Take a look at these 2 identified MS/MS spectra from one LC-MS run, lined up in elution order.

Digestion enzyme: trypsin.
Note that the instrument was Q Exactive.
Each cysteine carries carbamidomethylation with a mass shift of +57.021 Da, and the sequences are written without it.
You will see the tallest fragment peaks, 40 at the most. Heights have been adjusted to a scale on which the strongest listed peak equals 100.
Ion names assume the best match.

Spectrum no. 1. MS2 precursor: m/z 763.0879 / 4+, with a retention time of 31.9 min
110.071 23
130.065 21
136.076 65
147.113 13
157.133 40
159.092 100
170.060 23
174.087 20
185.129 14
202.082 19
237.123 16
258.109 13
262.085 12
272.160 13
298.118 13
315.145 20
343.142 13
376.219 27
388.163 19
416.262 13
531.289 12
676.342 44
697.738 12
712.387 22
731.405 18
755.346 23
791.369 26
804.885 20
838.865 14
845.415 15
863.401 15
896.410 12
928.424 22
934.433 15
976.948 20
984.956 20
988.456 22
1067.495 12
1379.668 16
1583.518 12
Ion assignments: 147.113 is y1; 376.219 is y3; 676.342 is y5; 791.369 is y6; 928.424 is y7; 755.346 is y12(2+); 804.885 is y13(2+); 934.433 is y15(2+); 984.956 is y16(2+); 202.082 is b2; 388.163 is b3; 845.415 is y14-H2O(2+); 174.087 is a2; 157.133 is int(AL-CO); 185.129 is int(AL); 258.109 is int(QE); 262.085 is int(TC); 315.145 is int(WQ); 110.071 is H immonium; 136.076 is Y immonium; 159.092 is W immonium
Hits:
1. NSWQEGDTYTCVVMHEALHN[Deamidated]HYTQK	90%
Calculated mass: 3048.3131 Da
Precursor mass error: +3.1 ppm
Intensity explained: 66%

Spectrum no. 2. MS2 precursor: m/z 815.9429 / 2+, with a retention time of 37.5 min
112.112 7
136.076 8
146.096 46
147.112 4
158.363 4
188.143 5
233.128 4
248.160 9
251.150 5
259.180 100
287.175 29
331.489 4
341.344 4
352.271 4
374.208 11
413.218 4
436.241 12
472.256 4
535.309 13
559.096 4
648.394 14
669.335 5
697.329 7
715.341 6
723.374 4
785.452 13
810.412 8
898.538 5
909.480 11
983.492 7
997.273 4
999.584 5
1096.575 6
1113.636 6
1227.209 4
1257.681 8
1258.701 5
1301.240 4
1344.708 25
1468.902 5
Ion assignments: 147.112 is y1; 248.160 is y2; 436.241 is y4; 535.309 is y5; 648.394 is y6; 785.452 is y7; 898.538 is y8; 999.584 is y9; 1113.636 is y10; 1257.681 is y12; 1344.708 is y13; 287.175 is b2; 374.208 is b3; 983.492 is b9; 1096.575 is b10; 413.218 is b4-H2O; 715.341 is b7-H2O; 112.112 is a1; 259.180 is a2; 251.150 is int(LH)
Hits:
1. [Delta:H(2)C(2)]-LFSGSNTLHLVSTTK	85%
Calculated mass: 1629.8726 Da
Precursor mass error: -0.8 ppm
Intensity explained: 67%